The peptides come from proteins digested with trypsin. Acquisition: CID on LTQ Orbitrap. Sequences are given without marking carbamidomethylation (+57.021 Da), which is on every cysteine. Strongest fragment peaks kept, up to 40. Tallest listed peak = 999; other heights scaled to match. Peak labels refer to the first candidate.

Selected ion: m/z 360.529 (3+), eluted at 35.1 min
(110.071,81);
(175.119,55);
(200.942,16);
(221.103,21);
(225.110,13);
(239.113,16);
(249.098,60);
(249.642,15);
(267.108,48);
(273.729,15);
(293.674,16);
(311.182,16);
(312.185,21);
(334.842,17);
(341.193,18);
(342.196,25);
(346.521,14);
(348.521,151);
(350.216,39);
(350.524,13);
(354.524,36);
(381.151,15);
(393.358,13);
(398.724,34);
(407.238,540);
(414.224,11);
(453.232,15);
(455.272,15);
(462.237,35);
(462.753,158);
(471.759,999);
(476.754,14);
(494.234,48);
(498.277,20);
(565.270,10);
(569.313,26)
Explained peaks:
  110.07 Imm-H
  175.12 y1
  239.11 a2
  249.10 b2-H2O
  249.64 y4-NH3++
  267.11 b2
  293.67 y5++
  341.19 y3-H2O
  350.22 y6++
  354.52 precursor-H2O+++
  381.15 b3
  398.72 y7-NH3++
  407.24 y7++
  453.23 b8++
  455.27 internal NIAR
  462.75 y8-H2O++
  471.76 y8++
  494.23 b4
  498.28 y4-NH3
  565.27 b5
  569.31 y5-NH3
First choice: HENIARPSR 0.99
Calculated mass: 1078.5632 Da | Bonds covered: 6 of 8 | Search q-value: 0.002 | Precursor neutral mass: 1078.565 Da | Cleavage: one end was not made by the enzyme | Order not shown by the fragments: R6-S8